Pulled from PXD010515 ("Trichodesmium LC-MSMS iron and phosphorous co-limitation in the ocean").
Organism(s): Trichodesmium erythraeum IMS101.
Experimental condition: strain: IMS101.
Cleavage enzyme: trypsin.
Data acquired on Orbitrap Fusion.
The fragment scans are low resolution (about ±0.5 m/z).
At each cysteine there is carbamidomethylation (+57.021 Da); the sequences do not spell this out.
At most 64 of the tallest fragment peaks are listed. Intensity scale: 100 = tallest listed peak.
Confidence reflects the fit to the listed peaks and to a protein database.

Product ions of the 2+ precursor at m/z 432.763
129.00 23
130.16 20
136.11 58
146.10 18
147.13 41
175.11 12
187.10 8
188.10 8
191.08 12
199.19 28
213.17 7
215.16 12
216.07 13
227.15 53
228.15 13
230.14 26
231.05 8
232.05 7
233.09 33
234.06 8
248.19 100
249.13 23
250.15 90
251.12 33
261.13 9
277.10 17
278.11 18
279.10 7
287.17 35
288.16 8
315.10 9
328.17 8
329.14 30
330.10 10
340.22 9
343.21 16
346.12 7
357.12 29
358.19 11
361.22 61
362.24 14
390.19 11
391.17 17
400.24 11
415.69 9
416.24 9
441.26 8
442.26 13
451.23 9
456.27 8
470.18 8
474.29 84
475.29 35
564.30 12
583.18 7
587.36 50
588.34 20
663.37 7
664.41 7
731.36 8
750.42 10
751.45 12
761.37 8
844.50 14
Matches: {"NYLLLTK": "99%"}
Modifications: none
Elemental formula: C41H69N9O11
Monoisotopic mass: 863.5117 Da
Explained intensity: 51%
Protein match: Lysozyme (Tery_4180, Q10X39)
Position in protein: 254-260
Protein's organism: Trichodesmium erythraeum
Observed mass: 863.511 Da
Order not shown by the fragments: none
Fragment annotation:
ion	m/z
y1	147.13
y2	248.19
y3	361.22
y4	474.29
y5	587.36
y6	750.42
b2	278.11
b3	391.17
y1-H2O	129.00
y2-H2O	230.14
y3-H2O	343.21
y4-H2O	456.27
b2-NH3	261.13
a2	250.15
immonium Y	136.11
y3+i	362.24
y4+i	475.29
y5+i	588.34